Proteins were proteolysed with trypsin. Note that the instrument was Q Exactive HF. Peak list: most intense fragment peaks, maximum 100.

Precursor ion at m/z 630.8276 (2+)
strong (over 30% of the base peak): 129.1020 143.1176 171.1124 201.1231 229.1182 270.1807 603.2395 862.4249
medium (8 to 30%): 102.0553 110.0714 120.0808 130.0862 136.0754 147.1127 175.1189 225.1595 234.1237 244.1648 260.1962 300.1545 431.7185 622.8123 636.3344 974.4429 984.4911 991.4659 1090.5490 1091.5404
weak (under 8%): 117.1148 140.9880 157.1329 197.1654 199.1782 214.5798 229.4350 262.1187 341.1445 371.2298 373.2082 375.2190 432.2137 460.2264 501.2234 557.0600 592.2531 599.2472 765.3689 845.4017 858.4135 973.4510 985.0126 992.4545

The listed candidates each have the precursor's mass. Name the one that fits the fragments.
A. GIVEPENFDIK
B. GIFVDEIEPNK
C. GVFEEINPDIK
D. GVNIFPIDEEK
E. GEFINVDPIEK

A: GIVEPENFDIK.

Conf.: 99%
Fragment ions:
102.06 Imm-E
120.08 Imm-F
129.10 y1-H2O
130.09 y1-NH3
143.12 a2
147.11 y1
171.11 b2
201.12 internal-VE-CO
229.12 internal-VE
234.12 internal-NF-CO
260.20 y2
262.12 internal-NF
270.18 b3
341.14 internal-PEN
375.22 y3
431.72 y7^2+
603.24 internal-PENFD
636.33 y5
765.37 y6
845.40 y7-NH3
862.42 y7
974.44 y8-NH3
991.47 y8
1090.55 y9